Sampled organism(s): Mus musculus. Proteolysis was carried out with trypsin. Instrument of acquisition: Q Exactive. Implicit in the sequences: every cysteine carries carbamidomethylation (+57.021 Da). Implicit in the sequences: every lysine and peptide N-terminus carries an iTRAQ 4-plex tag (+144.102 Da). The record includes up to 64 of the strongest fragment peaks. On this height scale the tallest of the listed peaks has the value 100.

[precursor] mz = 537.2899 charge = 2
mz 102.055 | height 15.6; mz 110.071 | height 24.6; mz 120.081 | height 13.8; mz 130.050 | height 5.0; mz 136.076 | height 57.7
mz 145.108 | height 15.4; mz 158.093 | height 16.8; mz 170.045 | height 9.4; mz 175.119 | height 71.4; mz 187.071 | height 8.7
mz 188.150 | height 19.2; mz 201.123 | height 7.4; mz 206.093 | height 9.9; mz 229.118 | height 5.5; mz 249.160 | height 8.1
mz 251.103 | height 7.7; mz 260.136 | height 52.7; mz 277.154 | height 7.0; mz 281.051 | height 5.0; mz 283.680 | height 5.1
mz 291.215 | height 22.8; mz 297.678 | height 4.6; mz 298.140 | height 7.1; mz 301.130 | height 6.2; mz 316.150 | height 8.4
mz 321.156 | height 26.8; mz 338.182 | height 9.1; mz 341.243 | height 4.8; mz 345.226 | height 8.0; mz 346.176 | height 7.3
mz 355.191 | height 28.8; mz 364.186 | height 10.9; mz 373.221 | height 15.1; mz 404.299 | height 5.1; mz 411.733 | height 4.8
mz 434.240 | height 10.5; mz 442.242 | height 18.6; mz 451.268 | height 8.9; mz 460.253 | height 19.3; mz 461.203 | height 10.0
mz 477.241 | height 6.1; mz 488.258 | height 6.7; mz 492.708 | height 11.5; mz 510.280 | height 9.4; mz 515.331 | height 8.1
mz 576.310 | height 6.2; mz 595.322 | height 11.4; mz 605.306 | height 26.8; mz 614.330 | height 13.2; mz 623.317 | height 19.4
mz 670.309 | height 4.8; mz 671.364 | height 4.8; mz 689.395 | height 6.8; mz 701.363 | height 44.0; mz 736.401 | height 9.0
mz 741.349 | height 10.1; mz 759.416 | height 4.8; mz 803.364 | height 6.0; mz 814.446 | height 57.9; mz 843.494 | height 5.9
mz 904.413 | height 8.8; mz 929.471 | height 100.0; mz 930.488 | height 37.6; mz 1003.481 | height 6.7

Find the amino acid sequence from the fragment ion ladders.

Charge 2+ and m/z 537.2899 put the neutral mass of the precursor at 1072.565 Da.

From a start of water plus a proton (19.018), the y ions read from the C-terminal end:
y1 175.119: +156.101 = R
y2 338.182: +163.063 = Y
y3 451.268: +113.086 = L/I
y4 614.330: +163.062 = Y
y5 701.363: +87.033 = S
y6 814.446: +113.083 = L/I
From the final y ion to the whole peptide (MH+): 259.13 = D with the terminal +144.10

b fragments, read from the N-terminus, starting with one proton (1.007):
b1 260.136: +259.129 = D with the terminal +144.10
b2 373.221: +113.085 = L/I
b3 460.253: +87.032 = S
b4 623.317: +163.064 = Y
b5 736.401: +113.084 = L/I
How far from the last b ion to MH+ minus water? 319.16 = perhaps R + Y (order unknown)

Assigned peptide DISYLYR, theoretical mass 1072.567 Da. Caveat: nothing in these steps tells L from I.

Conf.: high, 99%
Identified fragments:
y1+ +R: 175.12
y2+ +Y: 338.18
y3+ +L: 451.27
y4+ +Y: 614.33
y5+ +S: 701.36
y6+ +I: 814.45
b1+ +D: 260.14
b2+ +I: 373.22
b3+ +S: 460.25
b4+ +Y: 623.32
b5+ +L: 736.40
y1-NH3+: 158.09
y2-NH3+: 321.16
y3-NH3+: 434.24
b3-H2O+: 442.24
b4-H2O+: 605.31
a2+: 345.23
a4+: 595.32
int. IS: 201.12
int. YL-CO: 249.16
int. SY: 251.10
int. YL: 277.15
int. ISY-H2O: 346.18
int. ISY: 364.19
imm Y: 136.08
cleaved tag: 145.11